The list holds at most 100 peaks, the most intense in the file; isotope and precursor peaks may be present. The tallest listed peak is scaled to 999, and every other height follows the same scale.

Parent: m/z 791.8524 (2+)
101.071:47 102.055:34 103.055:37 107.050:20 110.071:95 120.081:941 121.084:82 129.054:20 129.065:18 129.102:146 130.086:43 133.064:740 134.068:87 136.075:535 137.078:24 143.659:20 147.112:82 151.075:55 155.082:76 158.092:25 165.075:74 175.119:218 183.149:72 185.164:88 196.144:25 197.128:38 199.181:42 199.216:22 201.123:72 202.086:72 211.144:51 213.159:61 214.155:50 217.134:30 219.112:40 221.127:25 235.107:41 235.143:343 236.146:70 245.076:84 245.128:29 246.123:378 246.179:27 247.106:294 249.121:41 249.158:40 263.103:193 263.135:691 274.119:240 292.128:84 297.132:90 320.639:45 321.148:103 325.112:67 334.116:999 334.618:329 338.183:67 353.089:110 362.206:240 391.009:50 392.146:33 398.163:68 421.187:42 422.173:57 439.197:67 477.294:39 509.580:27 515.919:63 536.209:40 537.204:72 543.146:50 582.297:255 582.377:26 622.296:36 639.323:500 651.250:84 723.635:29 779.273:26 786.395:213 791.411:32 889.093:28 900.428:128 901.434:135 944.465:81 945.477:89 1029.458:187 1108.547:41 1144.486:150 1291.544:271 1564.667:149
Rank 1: QYFDENFGPFYR 99%
Mods: none; Theoretical neutral mass: 1581.6888 Da; Mass error: +0.9 ppm; Explained intensity: 37%; Bond coverage: 9 of 11; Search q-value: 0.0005; Source protein: Sphingolipid transporter (DASC09_022450, A0AAV5QK93); Residues the ladder does not order: Q1-Y2, P9-F10
Fragment matches: 101.071 a(1), 102.055 imm(E), 120.081 imm(F), 121.084 imm(F) isotope, 136.075 imm(Y), 137.078 imm(Y) isotope, 158.092 y(1)-NH3, 175.119 y(1), 274.119 b(2)-H2O, 292.128 b(2), 321.148 y(2)-NH3, 338.183 y(2), 392.146 int(FDE), 421.187 b(3)-H2O, 422.173 b(3)-NH3, 439.197 b(3), 536.209 b(4)-H2O, 537.204 b(4)-NH3, 582.297 y(4), 622.296 y(5)-NH3, 639.323 y(5), 786.395 y(6), 900.428 y(7), 901.434 y(7) isotope, 1029.458 y(8), 1144.486 y(9)

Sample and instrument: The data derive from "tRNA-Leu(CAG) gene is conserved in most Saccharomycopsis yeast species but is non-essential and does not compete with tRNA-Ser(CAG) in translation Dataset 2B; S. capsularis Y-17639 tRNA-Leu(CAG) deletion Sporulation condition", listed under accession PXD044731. The analysed material came from Saccharomycopsis capsularis. Enzyme: trypsin. Data acquired on Q Exactive. Note that fragments of known charge are reported as if singly charged.